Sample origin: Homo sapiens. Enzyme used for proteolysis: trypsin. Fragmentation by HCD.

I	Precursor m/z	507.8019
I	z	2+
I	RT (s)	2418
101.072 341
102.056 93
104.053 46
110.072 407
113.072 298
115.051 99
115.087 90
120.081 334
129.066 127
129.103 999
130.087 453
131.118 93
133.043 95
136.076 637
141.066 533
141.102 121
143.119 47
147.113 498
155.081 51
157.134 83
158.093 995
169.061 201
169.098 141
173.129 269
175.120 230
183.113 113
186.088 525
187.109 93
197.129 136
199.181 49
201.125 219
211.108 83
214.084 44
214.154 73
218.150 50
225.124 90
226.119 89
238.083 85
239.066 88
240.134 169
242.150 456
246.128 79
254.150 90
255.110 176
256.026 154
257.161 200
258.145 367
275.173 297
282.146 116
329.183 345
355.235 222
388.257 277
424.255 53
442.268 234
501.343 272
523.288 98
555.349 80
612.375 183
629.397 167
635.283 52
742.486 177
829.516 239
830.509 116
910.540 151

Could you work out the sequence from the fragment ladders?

Converting the precursor at m/z 507.8019 (2+) to neutral mass gives 1013.589 Da.

The y series is read from the C-terminus and starts from water plus a proton (19.018):
y1 147.113: +128.095 = K
y2 275.173: +128.060 = Q
y3 388.257: +113.084 = L/I
y4 501.343: +113.086 = L/I
y5 629.397: +128.054 = Q
y6 742.486: +113.089 = L/I
y7 829.516: +87.030 = S
From the last y ion to the whole peptide (MH+): 185.08 = tentatively A + N, or G + Q, order unknown

These steps get as far as (185.08 Da)SLQLLQK, leaving the gaps open. L stands for leucine or isoleucine, which have the same mass.

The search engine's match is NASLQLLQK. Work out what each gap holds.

NA weighs 185.080, for the gap of 185.08.
The whole peptide comes to 1013.587 Da, against 1013.589 measured.

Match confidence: firm, 99%
Matched peaks: y_1-H2O = 129.10 | a_2 = 158.09 | b_2 = 186.09 | y_1 = 147.11 | y_1-NH3 = 130.09 | y_2-NH3 = 258.15 | internal SLQ = 329.18 | Imm-Q = 101.07 | y_2 = 275.17 | y_3 = 388.26 | y_4 = 501.34 | y_7 = 829.52 | y_8-NH3++ = 442.27 | internal LQL = 355.24 | b_2-NH3 = 169.06 | y_2-H2O = 257.16 | y_5-NH3 = 612.38 | y_6 = 742.49 | b_3-H2O = 255.11 | y_5 = 629.40